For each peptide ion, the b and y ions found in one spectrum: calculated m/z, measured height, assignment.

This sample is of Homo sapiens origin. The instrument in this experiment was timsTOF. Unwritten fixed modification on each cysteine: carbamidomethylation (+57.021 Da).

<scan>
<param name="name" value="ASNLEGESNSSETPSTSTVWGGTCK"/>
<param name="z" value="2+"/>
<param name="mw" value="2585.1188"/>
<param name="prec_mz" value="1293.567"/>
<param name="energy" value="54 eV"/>
<productMz>273.119 515.246 522.234 572.267 701.310 708.313 908.429 989.417 995.461 1096.509 1183.541 1205.492 1280.594 1306.539 1381.642 1591.672 1684.748</productMz>
<RelativeIntensity>56 58 100 59 7 50 34 66 31 66 36 26 50 28 18 19 18</RelativeIntensity>
<ion>"b3" "b5" "y5" "b6" "b7" "y6" "y8" "b10" "y9" "y10" "y11" "b12" "y12" "b13" "y13" "b16" "y16"</ion>
</scan>

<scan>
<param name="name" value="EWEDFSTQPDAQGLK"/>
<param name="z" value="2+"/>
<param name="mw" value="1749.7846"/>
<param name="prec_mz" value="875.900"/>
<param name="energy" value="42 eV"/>
<productMz>316.129 317.218 445.277 516.314 560.199 728.394 794.299 957.500 1191.600 1306.627 1434.581</productMz>
<RelativeIntensity>97 76 55 91 74 66 26 100 55 95 62</RelativeIntensity>
<ion>"b2" "y3" "y4" "y5" "b4" "y7" "b6" "y9" "y11" "y12" "b12"</ion>
</scan>

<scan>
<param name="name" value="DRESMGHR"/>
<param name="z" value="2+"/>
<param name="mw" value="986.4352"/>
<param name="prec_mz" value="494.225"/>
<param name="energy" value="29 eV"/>
<productMz>272.135 369.199 401.178 488.210 500.240 587.272 619.250 676.272 716.314 813.331</productMz>
<RelativeIntensity>50 47 41 36 27 28 25 39 100 53</RelativeIntensity>
<ion>"b2" "y3" "b3" "b4" "y4" "y5" "b5" "b6" "y6" "b7"</ion>
</scan>

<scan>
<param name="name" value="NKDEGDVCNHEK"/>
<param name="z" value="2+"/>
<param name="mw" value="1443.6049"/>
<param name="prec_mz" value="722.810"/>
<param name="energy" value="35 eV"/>
<productMz>243.145 276.155 358.172 413.214 487.215 527.257 659.263 687.288 758.332 786.356 901.383 958.405 1087.447 1202.474</productMz>
<RelativeIntensity>44 48 61 40 72 100 72 36 28 23 26 54 54 28</RelativeIntensity>
<ion>"b2" "y2" "b3" "y3" "b4" "y4" "b6" "y5" "b7" "y6" "y7" "y8" "y9" "y10"</ion>
</scan>

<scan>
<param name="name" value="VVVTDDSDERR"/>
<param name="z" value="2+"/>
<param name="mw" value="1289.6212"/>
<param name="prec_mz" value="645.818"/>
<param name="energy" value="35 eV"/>
<productMz>331.220 629.314 662.322 777.349 892.375 993.423 1092.492</productMz>
<RelativeIntensity>79 32 98 53 100 26 59</RelativeIntensity>
<ion>"y2" "b6" "y5" "y6" "y7" "y8" "y9"</ion>
</scan>

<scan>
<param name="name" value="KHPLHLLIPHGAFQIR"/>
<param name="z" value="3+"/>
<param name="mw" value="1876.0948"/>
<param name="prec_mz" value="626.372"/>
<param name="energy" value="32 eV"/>
<productMz>266.161 363.724 414.727 420.266 463.254 476.298 476.808 563.330 593.864 613.357 632.880 634.367 691.389 701.409 726.441 757.951 806.478 828.448 839.525 925.500 952.609 1038.584 1151.668 1264.752</productMz>
<RelativeIntensity>6 42 81 95 100 28 76 40 7 57 59 26 59 82 32 48 71 31 71 90 29 24 49 16</RelativeIntensity>
<ion>"b2" "b6 2+" "y7 2+" "b7 2+" "y8 2+" "b4" "b8 2+" "y4" "b10 2+" "b5" "y11 2+" "y5" "y6" "y12 2+" "b6" "y13 2+" "y14 2+" "y7" "b7" "y8" "b8" "y9" "y10" "y11"</ion>
</scan>

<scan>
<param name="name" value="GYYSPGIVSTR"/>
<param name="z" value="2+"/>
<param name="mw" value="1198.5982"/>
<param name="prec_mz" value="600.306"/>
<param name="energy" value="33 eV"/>
<productMz>276.167 363.199 384.155 462.267 568.240 575.351 632.373 729.425 816.457 924.446 979.521</productMz>
<RelativeIntensity>27 19 18 7 18 52 25 100 14 19 59</RelativeIntensity>
<ion>"y2" "y3" "b3" "y4" "b5" "y5" "y6" "y7" "y8" "b9" "y9"</ion>
</scan>

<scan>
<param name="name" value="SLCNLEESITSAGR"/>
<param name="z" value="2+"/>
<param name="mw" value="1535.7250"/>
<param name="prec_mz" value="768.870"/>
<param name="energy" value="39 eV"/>
<productMz>232.140 303.178 361.154 390.210 475.197 491.257 588.281 604.341 691.373 717.324 820.416 846.366 933.398 949.458 1062.543 1176.585 1336.616</productMz>
<RelativeIntensity>9 23 60 35 32 83 20 35 82 26 57 14 22 100 24 10 5</RelativeIntensity>
<ion>"y2" "y3" "b3" "y4" "b4" "y5" "b5" "y6" "y7" "b6" "y8" "b7" "b8" "y9" "y10" "y11" "y12"</ion>
</scan>

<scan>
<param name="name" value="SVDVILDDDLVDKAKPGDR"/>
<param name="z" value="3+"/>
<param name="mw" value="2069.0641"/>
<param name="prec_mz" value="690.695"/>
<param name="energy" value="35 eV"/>
<productMz>302.135 401.203 444.220 607.330 627.371 643.352 771.447 778.899 835.441 886.474 942.489 985.543</productMz>
<RelativeIntensity>53 100 50 62 92 84 62 48 89 37 8 69</RelativeIntensity>
<ion>"b3" "b4" "y4" "y11 2+" "b6" "y6" "y7" "y14 2+" "y15 2+" "y8" "y17 2+" "y9"</ion>
</scan>

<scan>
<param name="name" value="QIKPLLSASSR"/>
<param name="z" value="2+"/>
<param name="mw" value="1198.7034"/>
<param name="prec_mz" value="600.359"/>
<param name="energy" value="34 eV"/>
<productMz>242.150 262.151 349.183 420.220 467.298 507.252 620.336 733.420 830.473 958.568 1071.652</productMz>
<RelativeIntensity>11 28 18 11 12 18 22 16 100 16 12</RelativeIntensity>
<ion>"b2" "y2" "y3" "y4" "b4" "y5" "y6" "y7" "y8" "y9" "y10"</ion>
</scan>

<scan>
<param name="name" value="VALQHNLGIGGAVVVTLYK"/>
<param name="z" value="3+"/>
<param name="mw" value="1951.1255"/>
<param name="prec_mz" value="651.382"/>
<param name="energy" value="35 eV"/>
<productMz>310.176 423.260 473.777 502.288 524.308 530.799 549.314 566.317 623.376 645.395 663.357 665.385 722.445 770.946 776.441 821.513 833.463 892.550 946.547 949.572 1006.593 1060.590 1131.627</productMz>
<RelativeIntensity>46 23 43 44 50 52 37 100 34 37 89 42 84 13 50 50 65 35 29 40 29 45 14</RelativeIntensity>
<ion>"y2" "y3" "b9 2+" "b10 2+" "y4" "b11 2+" "b5" "b12 2+" "y5" "y13 2+" "b6" "b14 2+" "y6" "y15 2+" "b7" "y7" "b8" "y8" "b9" "y9" "y10" "b11" "b12"</ion>
</scan>

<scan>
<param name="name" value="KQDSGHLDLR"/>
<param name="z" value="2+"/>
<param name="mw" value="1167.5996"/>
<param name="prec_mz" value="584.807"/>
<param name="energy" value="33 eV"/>
<productMz>288.203 372.188 403.230 459.220 516.241 516.314 653.300 653.373 710.394 766.384 797.426 881.411 912.453 994.495 1040.512</productMz>
<RelativeIntensity>100 23 58 4 22 72 23 41 36 4 55 63 47 15 11</RelativeIntensity>
<ion>"y2" "b3" "y3" "b4" "b5" "y4" "b6" "y5" "y6" "b7" "y7" "b8" "y8" "b9" "y9"</ion>
</scan>